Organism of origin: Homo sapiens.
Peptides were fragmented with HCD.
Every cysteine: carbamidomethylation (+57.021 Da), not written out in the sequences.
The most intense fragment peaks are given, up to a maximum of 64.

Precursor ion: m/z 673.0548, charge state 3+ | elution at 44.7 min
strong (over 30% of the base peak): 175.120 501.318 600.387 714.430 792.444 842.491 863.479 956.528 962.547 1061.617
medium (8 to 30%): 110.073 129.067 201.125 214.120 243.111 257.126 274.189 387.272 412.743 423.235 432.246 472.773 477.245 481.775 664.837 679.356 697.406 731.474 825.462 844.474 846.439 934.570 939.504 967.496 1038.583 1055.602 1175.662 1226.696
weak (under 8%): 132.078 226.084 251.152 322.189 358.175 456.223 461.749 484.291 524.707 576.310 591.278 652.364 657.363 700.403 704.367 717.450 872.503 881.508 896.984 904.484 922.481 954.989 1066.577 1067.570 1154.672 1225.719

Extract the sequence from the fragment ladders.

The precursor is at m/z 673.0548, its charge is 3+, and its neutral mass is 2016.143 Da.

y series from the C-terminal end, starting value H2O + H+ (19.018):
y1 175.120: +156.102 = R
y2 274.189: +99.069 = V
y3 387.272: +113.083 = L/I
y4 501.318: +114.046 = N
y5 600.387: +99.069 = V
y6 714.430: +114.043 = N
y7 842.491: +128.061 = Q
y8 956.528: +114.037 = N
y9 1055.602: +99.074 = V
y10 1154.672: +99.070 = V
y11 1225.719: +71.047 = A
Going from the last y ion to the whole peptide (MH+): 791.43 = a stretch of undetermined residues

Here is the b series, read from the N-terminus and starting from a proton (1.007):
b? 129.067: +128.060 = possibly Q, or A + G
b? 257.126: +128.059 = Q
b? 358.175: +101.049 = T
b? 679.356: +321.181 = a stretch of undetermined residues
b? 792.444: +113.088 = L/I
b? 863.479: +71.035 = A
b? 962.547: +99.068 = V
b? 1061.617: +99.070 = V
b? 1175.662: +114.045 = N

Together the steps give [128.060]QT[321.181]LAVVNQNVNLVR, with each open stretch written as its mass. Leu and Ile weigh the same, so both are written L.

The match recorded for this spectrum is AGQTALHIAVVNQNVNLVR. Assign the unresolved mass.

The gap of 128.060 is AG, calculated 128.059.
The gap of 321.181 is ALH, calculated 321.180.
Calculated mass 2016.123 Da; observed 2016.143 Da.

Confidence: 99%
Assigned peaks:
y1: 175.120
y2: 274.189
y3: 387.272
y4: 501.318
y5: 600.387
y6: 714.430
y7: 842.491
y8: 956.528
y9: 1055.602
y10: 1154.672
y11: 1225.719
b2: 129.067
b3: 257.126
b4: 358.175
b7: 679.356
b8: 792.444
b9: 863.479
b9++: 432.246
b10: 962.547
b10++: 481.775
b11: 1061.617
b12: 1175.662
b13++: 652.364
y4-NH3: 484.291
y6-NH3: 697.406
y7-NH3: 825.462
y8-NH3: 939.504
y9-NH3: 1038.583
y16-NH3++: 872.503
b9-H2O++: 423.235
b10-H2O++: 472.773
int VN: 214.120
int NQ: 243.111
int LH: 251.152
int ALH: 322.189
int VNQN: 456.223
H immonium: 110.073